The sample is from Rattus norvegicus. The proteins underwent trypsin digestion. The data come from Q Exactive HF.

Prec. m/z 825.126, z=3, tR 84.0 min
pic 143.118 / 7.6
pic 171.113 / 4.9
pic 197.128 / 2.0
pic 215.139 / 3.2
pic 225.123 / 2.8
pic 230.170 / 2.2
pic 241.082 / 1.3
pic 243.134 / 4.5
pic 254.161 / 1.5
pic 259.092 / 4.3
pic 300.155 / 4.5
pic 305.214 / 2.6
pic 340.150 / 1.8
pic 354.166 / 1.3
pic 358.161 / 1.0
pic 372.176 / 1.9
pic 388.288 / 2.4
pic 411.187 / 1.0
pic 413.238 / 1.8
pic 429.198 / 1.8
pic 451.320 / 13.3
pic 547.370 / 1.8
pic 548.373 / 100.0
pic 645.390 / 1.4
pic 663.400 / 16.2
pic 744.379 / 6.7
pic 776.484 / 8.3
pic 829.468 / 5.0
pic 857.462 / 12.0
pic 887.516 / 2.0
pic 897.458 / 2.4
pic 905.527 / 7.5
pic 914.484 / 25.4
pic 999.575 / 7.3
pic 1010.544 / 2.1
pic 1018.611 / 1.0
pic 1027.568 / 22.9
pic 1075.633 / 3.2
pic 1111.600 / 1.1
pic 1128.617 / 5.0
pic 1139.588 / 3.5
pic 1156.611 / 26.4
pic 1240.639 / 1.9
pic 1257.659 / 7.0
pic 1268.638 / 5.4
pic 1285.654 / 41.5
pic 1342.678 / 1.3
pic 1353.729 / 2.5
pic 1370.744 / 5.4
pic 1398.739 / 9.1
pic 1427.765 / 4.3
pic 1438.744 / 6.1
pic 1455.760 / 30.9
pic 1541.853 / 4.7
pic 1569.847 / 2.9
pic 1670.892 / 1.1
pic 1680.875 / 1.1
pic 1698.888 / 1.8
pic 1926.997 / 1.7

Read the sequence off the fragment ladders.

From precursor m/z 825.126 and charge 3+, the neutral mass comes to 2472.356 Da.

y series, C-terminal end first, starting from the mass of water plus a proton (19.018):
y1 451.320: +432.302 = K(+304.21)
y2 548.373: +97.053 = P
y3 663.400: +115.027 = D
y4 776.484: +113.084 = L/I
y5 905.527: +129.043 = E
y6 1018.611: +113.084 = L/I
y7 1075.633: +57.022 = G
Subtracting the last y ion from MH+: 1397.73 = a gap, not read here

b ions: N-terminus first, starting mass one proton (1.007):
b2 254.161: +253.154 = perhaps P + R (order unknown)
b 744.379: +490.218 = a gap, not read here
b 857.462: +113.083 = L/I
b 914.484: +57.022 = G
b 1027.568: +113.084 = L/I
b 1156.611: +129.043 = E
b 1285.654: +129.043 = E
b 1398.739: +113.085 = L/I
b 1455.760: +57.021 = G

From these steps alone: (253.154 Da)(490.218 Da)LGLEELGLELDPK[TMTpro]. L stands for leucine or isoleucine, which have the same mass.

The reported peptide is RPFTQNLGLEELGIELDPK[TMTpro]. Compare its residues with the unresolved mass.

RP accounts for the 253.154 gap (calc. 253.154).
FTQN accounts for the 490.218 gap (calc. 490.218).
Calculated mass 2472.355 Da; observed 2472.356 Da.

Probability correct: 99%
Identified fragments:
451.32  y1
548.37  y2
663.40  y3
776.48  y4
905.53  y5
1018.61  y6
1075.63  y7
254.16  b2
744.38  b6
857.46  b7
914.48  b8
1027.57  b9
1156.61  b10
1285.65  b11
1398.74  b12
1455.76  b13
645.39  y3-H2O
887.52  y5-H2O
897.46  b8-NH3
1010.54  b9-NH3
1139.59  b10-NH3
1268.64  b11-NH3
1438.74  b13-NH3
829.47  a7
999.58  a9
1128.62  a10
1257.66  a11
1370.74  a12
1427.77  a13
143.12  int LG-CO
171.11  int LG
215.14  int LE-CO
225.12  int LE-H2O
241.08  int EE-H2O
243.13  int LE
259.09  int EE
300.16  int GLE
340.15  int ELD-H2O
354.17  int LEE-H2O
358.16  int ELD
372.18  int LEE
413.24  int LGLE
429.20  int GLEE
305.21  whole tag